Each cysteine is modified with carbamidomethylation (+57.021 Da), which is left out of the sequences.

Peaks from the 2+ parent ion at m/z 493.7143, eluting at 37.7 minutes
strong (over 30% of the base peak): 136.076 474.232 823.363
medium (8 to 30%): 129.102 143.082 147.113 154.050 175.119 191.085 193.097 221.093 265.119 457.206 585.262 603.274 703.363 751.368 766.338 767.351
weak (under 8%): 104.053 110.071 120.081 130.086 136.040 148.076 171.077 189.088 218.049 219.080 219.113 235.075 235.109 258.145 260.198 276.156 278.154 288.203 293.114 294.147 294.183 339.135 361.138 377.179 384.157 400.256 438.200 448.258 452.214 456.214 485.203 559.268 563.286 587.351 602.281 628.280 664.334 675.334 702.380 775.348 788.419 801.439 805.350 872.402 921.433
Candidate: YGYEPSDR
Probability correct: 99%
Also possible: none in contention
Molecular formula: C43H59N11O16
Theoretical neutral mass: 985.4141 Da
Precursor mass error: -0.1 ppm
Matched intensity: 64%
Bond coverage: 6 of 7
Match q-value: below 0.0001
Order not shown by the fragments: S6-D7
Matched peaks: 175.119: y1, 377.179: y3, 474.232: y4, 603.274: y5, 766.338: y6, 823.363: y7, 221.093: b2, 384.157: b3, 457.206: y4-NH3, 585.262: y5-H2O, 805.350: y7-H2O, 193.097: a2, 485.203: parent-NH3 2+, 265.119: internal YE-CO, 293.114: internal YE, 136.076: imm Y
Probable co-eluting peptide: SM[Oxidation]STDGLMK, 2+, precursor 493.22. Ions: 147.113: y1, 235.075: b2, 278.154: y2, 448.258: y4, 563.286: y5, 664.334: y6, 751.368: y7

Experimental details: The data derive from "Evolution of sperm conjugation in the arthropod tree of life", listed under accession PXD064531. Experimental condition: organism: Cuerna striata; material: spermatostyles (pooled from several males); extract: SDS-PAGE gel slice, in-gel tryptic digest; fraction: gel slice 2. The sample was digested using trypsin. Analysis was carried out on Orbitrap Fusion Lumos.